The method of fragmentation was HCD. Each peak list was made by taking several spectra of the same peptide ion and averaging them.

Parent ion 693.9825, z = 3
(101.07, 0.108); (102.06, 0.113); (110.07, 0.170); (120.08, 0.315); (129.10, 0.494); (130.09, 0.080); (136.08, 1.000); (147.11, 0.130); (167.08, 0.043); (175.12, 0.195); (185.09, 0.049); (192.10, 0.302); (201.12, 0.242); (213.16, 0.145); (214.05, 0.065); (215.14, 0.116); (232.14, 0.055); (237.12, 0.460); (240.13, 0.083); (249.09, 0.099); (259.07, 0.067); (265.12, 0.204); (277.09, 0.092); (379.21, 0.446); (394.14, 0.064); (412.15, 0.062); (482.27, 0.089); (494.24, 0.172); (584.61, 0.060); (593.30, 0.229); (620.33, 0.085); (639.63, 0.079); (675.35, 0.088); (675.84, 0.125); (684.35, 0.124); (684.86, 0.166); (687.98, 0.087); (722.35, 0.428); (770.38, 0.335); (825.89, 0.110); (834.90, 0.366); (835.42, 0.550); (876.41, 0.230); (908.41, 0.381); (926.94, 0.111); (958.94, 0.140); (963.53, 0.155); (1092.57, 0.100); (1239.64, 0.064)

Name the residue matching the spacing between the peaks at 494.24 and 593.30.
The two peaks differ by 99.06; this matches valine (V), residue mass 99.07.

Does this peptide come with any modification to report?
Yes, this peptide has oxidation on M3.

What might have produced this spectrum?
YTM[Oxidation]EGDQFEKIEVDFGR
Estimated probability: 0.99

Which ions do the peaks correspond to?
Y immonium = 136.08 | a2 = 237.12 | y3 = 379.21 | y6 = 722.35 | y15(2+) = 908.41 | y14(2+) = 834.90 | y13(2+) = 770.38 | F immonium = 120.08 | y15-CH4SO(2+) = 876.41 | y5 = 593.30 | b2 = 265.12 | y1 = 175.12 | y4 = 494.24 | y11(2+) M+1 = 684.86 | y8 = 963.53 | y16(2+) = 958.94 | y11-NH3(2+) = 675.84 | y11(2+) = 684.35 | E immonium = 102.06 | y16-CH4SO(2+) = 926.94 | y14-H2O(2+) = 825.89 | Q immonium = 101.07 | y9 = 1092.57 | internal TM[Oxidation] = 249.09 | internal M[Oxidation]E = 277.09 | y8(2+) = 482.27 | y11-H2O(2+) = 675.35 | parent-H2O(3+) = 687.98 | y10(2+) = 620.33 | y16(3+) = 639.63 | internal M[Oxidation]E-H2O = 259.07 | y10 = 1239.64 | b3-H2O = 394.14 | b3 = 412.15 | y2 = 232.14